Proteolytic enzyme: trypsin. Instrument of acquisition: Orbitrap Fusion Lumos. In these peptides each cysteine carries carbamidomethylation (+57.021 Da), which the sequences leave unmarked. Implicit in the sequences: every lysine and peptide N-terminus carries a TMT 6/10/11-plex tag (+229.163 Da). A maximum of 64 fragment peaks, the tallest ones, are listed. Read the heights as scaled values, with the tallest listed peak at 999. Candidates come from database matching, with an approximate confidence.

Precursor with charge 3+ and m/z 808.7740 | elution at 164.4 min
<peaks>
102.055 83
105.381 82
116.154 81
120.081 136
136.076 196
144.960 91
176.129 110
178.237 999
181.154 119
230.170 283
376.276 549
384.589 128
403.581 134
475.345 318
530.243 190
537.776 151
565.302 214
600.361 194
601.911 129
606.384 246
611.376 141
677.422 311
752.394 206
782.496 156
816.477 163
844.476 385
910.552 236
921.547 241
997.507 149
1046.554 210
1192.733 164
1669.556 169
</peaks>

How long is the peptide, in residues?
The peptide has 17 residues.

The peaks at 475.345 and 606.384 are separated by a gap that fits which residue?
Spacing 131.039 -> methionine (M), residue mass 131.040.

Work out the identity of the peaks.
{"y1": 376.276, "y2": 475.345, "y3": 606.384, "y4": 677.422, "y6": 921.547, "b3": 600.361, "b5": 844.476, "b7": 1046.554, "a5": 816.477, "imm. E": 102.055, "imm. F": 120.081, "whole tag": 230.170}

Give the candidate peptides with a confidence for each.
#1 QELPFMATENIIMAMVK, probability 99%

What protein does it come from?
Adenylosuccinate lyase (ADSL, A0ABI8ADP7), residues 381 to 397.